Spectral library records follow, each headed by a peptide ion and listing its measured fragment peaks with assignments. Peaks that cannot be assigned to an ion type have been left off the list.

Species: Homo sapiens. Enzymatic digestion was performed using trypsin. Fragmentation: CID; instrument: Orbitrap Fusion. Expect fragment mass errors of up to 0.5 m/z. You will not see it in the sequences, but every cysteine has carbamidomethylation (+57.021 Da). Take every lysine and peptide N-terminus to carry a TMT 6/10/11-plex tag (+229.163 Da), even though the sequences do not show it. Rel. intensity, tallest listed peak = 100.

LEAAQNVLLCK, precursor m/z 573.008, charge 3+
[268.73:8] (y2^2+);
[325.34:10] (y3^2+);
[376.28:23] (y1);
[377.40:3] (y1 isotope);
[381.63:9] (y4^2+);
[428.83:12] (b6^2+);
[431.55:4] (y5^2+);
[478.31:74] (b7^2+);
[488.35:3] (y6^2+);
[534.95:100] (b8^2+);
[536.35:89] (y2);
[591.49:95] (b9^2+);
[649.24:30] (y3);
[650.35:7] (y3 isotope);
[671.50:19] (b10^2+);
[762.44:26] (y4);
[763.55:5] (y4 isotope);
[856.32:3] (b6);
[857.42:1] (b6 isotope);
[955.58:6] (b7);
[1068.54:6] (b8);
[1069.68:1] (b8 isotope)
Probability: 99%

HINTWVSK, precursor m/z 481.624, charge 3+
[159.18:4] (Imm-W);
[281.84:3] (y3^2+);
[297.88:3] (b3^2+);
[348.43:7] (b4^2+);
[376.45:13] (y1);
[425.39:2] (y5^2+);
[432.50:46] (b5-H2O^2+);
[441.50:62] (b5^2+);
[463.53:100] (y2);
[490.98:41] (b6^2+);
[525.51:7] (b7-H2O^2+);
[534.51:11] (b7^2+);
[562.43:45] (y3);
[563.57:7] (y3 isotope);
[594.33:5] (b3);
[677.43:2] (b4-H2O);
[695.43:12] (b4);
[696.56:2] (b4 isotope);
[748.65:3] (y4);
[881.48:5] (b5)
Probability: 99%

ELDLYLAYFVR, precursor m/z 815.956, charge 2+
[331.31:6] (a1);
[359.12:20] (b1);
[472.27:12] (b2);
[584.28:5] (y4);
[587.32:79] (b3);
[588.15:9] (b3 isotope);
[700.35:23] (b4);
[768.41:12] (y6);
[806.92:18] (parent-H2O^2+);
[863.47:21] (b5);
[864.45:7] (b5 isotope);
[931.55:20] (y7);
[976.54:21] (b6);
[1044.63:100] (y8);
[1045.64:10] (y8 isotope);
[1047.55:30] (b7);
[1159.61:24] (y9);
[1272.68:33] (y10);
[1357.85:14] (b9);
[1456.76:6] (b10)
Probability: 99%

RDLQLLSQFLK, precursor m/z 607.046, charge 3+
[251.41:13] (b2^2+);
[372.04:11] (b4^2+);
[376.28:59] (y1);
[377.30:8] (y1 isotope);
[386.30:4] (b1);
[428.43:25] (b5^2+);
[471.41:15] (y2-H2O);
[484.86:61] (b6^2+);
[489.39:71] (y2);
[490.41:22] (y2 isotope);
[501.33:5] (b2);
[519.53:17] (b7-H2O^2+);
[528.57:37] (b7^2+);
[592.62:100] (b8^2+);
[600.96:10] (parent-H2O^3+);
[636.40:51] (y3);
[637.39:23] (y3 isotope);
[666.06:83] (b9^2+);
[722.52:18] (b10^2+);
[742.40:3] (b4);
[747.43:5] (y4-NH3);
[764.44:12] (y4);
[765.35:8] (y4 isotope);
[851.50:29] (y5);
[852.61:20] (y5 isotope);
[855.49:7] (b5);
[968.54:16] (b6);
[969.42:5] (b6 isotope);
[1318.87:4] (y9);
[1319.85:4] (y9 isotope)
Probability: 99%

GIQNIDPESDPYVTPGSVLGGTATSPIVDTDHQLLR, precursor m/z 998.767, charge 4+
[528.22:2] (b3);
[642.37:2] (b4);
[745.73:17] (y22^3+);
[748.17:2] (y13^2+);
[755.43:14] (b5);
[756.49:5] (b5 isotope);
[834.14:2] (y15^2+);
[862.53:5] (y16^2+);
[870.59:29] (b6);
[879.89:9] (b14^2+);
[899.29:100] (y26^3+);
[937.34:2] (y27^3+);
[947.48:7] (y18^2+);
[1042.02:44] (y30^3+);
[1069.40:6] (y21^2+);
[1106.66:3] (b19^2+);
[1117.91:68] (y22^2+ or y32^3+);
[1183.70:4] (b9);
[1218.07:12] (y24^2+);
[1298.73:37] (b10);
[1299.77:26] (b10 isotope);
[1348.08:38] (y26^2+);
[1657.87:3] (b13);
[1758.90:3] (b14);
[1759.79:3] (b14 isotope)
Probability: 99%